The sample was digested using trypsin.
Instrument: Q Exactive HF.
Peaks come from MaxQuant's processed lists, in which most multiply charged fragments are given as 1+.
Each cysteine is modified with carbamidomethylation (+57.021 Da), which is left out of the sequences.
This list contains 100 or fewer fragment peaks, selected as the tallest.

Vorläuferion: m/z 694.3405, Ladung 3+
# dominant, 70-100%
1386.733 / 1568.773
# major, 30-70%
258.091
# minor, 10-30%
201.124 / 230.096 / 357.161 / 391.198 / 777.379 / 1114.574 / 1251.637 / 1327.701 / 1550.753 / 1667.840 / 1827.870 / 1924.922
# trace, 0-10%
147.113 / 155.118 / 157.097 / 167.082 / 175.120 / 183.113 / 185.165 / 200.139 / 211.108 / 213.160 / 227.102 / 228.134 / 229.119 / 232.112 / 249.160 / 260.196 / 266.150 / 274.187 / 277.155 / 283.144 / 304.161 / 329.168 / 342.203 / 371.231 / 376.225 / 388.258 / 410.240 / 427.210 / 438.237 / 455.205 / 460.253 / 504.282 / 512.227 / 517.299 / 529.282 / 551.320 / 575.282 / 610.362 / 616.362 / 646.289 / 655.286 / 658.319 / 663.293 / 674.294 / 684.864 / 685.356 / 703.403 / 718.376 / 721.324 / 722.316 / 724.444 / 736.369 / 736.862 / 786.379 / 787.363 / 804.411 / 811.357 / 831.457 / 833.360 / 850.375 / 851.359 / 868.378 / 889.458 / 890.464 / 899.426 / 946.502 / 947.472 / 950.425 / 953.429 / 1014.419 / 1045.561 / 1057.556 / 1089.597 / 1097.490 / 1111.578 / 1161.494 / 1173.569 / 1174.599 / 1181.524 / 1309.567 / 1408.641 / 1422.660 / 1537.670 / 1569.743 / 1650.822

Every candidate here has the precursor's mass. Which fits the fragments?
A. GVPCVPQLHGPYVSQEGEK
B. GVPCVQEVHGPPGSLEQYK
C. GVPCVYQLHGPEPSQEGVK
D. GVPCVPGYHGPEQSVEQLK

D

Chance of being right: 0.99
Ions assigned: [(147.113, "y1"), (157.097, "b2"), (260.196, "y2"), (357.161, "int(VPC)"), (371.231, "y3-NH3"), (388.258, "y3"), (455.205, "int(PGYH)"), (512.227, "int(PGYHG)"), (517.299, "y4"), (529.282, "y9++"), (616.362, "y5"), (674.294, "int(PCVPGY)"), (703.403, "y6"), (736.369, "y13++"), (831.457, "y7"), (1057.556, "y9"), (1114.574, "y10"), (1251.637, "y11"), (1550.753, "y14-H2O"), (1568.773, "y14"), (1650.822, "y15-NH3"), (1667.840, "y15"), (1827.870, "y16"), (1924.922, "y17")]